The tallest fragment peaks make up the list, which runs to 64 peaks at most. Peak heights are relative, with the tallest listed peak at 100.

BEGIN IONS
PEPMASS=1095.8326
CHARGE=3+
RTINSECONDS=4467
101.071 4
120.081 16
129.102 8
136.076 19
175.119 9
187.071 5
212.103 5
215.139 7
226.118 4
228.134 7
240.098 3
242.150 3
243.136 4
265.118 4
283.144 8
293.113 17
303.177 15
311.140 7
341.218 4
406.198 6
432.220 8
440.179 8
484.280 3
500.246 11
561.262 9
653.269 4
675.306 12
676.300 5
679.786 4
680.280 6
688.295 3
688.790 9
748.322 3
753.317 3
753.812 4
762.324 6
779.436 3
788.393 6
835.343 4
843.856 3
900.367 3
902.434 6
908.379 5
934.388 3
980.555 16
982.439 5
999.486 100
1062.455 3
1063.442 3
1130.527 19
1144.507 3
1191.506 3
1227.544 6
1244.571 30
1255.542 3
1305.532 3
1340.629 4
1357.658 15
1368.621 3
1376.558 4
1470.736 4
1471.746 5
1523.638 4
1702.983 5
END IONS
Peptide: ADNN(deam)FNKEQQN(deam)AFYEILNMPNLNEEQR (prob. 15%) or ADNNFN(deam)KEQQN(deam)AFYEILNMPNLNEEQR (prob. 10%) or ADN(deam)NFNKEQQN(deam)AFYEILNMPNLNEEQR (prob. 10%) or ADNN(deam)FNKEQQ(deam)NAFYEILNMPNLNEEQR (prob. 10%)
Positional isomers that this scan does not fully resolve.
Observed mass: 3284.476 Da
Annotation under the best match: y1 = 175.119 | y2 = 303.177 | y3 = 432.220 | y4 = 561.262 | y5 = 675.306 | y6 = 788.393 | y7 = 902.434 | y8 = 999.486 | y8++ = 500.246 | y9 = 1130.527 | y10 = 1244.571 | y11 = 1357.658 | y12 = 1470.736 | b2 = 187.071 | b8 = 934.388 | b9 = 1062.455 | b11 = 1305.532 | b11++ = 653.269 | b12++ = 688.790 | b13 = 1523.638 | b13++ = 762.324 | b14++ = 843.856 | b15++ = 908.379 | y10-NH3 = 1227.544 | y11-NH3 = 1340.629 | b12-H2O++ = 679.786 | b12-NH3++ = 680.280 | b13-H2O++ = 753.317 | b13-NH3++ = 753.812 | b14-NH3++ = 835.343 | int. PN = 212.103 | int. EI-CO = 215.139 | int. LN = 228.134 | int. EI = 243.136 | int. YE-CO = 265.118 | int. FY-CO = 283.144 | int. YE = 293.113 | int. FY = 311.140 | int. ILN = 341.218 | int. YEI = 406.198 | int. FYE = 440.179 | imm Q = 101.071 | imm F = 120.081 | imm Y = 136.076 | y12 iso1 = 1471.746

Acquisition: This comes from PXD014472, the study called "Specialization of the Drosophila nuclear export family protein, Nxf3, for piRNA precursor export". Species: Drosophila melanogaster. Experimental condition: strain: w1118; material: ovary; genotype: wild type (control); time: 3-5 days old; treatment: Nxf3 immunoprecipitation; extract: anti-Nxf3 immunoprecipitate, on-bead trypsin digest. Protein digestion was performed with trypsin. Tandem mass spectra were obtained on Q Exactive HF by means of HCD fragmentation.